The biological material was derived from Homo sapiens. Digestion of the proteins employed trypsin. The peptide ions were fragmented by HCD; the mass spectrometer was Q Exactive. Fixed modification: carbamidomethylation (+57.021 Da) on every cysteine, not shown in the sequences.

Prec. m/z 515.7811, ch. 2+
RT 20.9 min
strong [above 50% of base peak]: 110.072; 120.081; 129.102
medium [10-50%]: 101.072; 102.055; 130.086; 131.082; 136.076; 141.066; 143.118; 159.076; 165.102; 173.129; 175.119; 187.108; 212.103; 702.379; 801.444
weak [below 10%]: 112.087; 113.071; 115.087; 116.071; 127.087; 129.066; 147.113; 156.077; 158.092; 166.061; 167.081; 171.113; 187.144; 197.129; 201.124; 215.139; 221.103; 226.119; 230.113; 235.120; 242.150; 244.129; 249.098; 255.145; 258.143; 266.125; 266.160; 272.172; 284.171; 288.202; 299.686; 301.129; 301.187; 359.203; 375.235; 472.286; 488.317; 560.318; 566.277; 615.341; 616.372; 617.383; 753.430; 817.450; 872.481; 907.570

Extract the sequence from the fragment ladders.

At charge 2+, a precursor m/z of 515.7811 gives a neutral mass of 1029.548 Da.

The y ions, taken from the C-terminus, build up from water plus a proton (19.018):
y1 175.119: +156.101 = R
y2 272.172: +97.053 = P
y3 359.203: +87.031 = S
y4 472.286: +113.083 = L/I
y5 615.341: +143.055 = E(+14.02)
y6 702.379: +87.038 = S
y7 801.444: +99.065 = V
y8 872.481: +71.037 = A
Intact peptide (MH+) less the final y ion: 158.07 = tentatively A + S, or G + T, order unknown

In the b series, reading runs from the N-terminus and begins at a proton (1.007):
b2 159.076: +158.069 = tentatively A + S, or G + T, order unknown
b3 230.113: +71.037 = A

Result: [158.069]AVSE[+14.0157]LSPR, incomplete where a mass is shown. I and L are not distinguished.

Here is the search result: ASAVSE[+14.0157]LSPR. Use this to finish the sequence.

158.069 = AS (calculated 158.069)
Total: 1029.545 Da calculated, 1029.548 Da from the precursor.

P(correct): 90%
Peak annotations:
- 702.379: y6
- 212.103: b3-H2O
- 175.119: y1
- 801.444: y7
- 159.076: b2
- 131.082: a2
- 141.066: b2-H2O
- 472.286: y4
- 615.341: y5
- 272.172: y2
- 230.113: b3
- 255.145: y2-NH3
- 359.203: y3
- 872.481: y8
- 158.092: y1-NH3
- 112.087: imm. R-NH3
- 258.143: SAV internal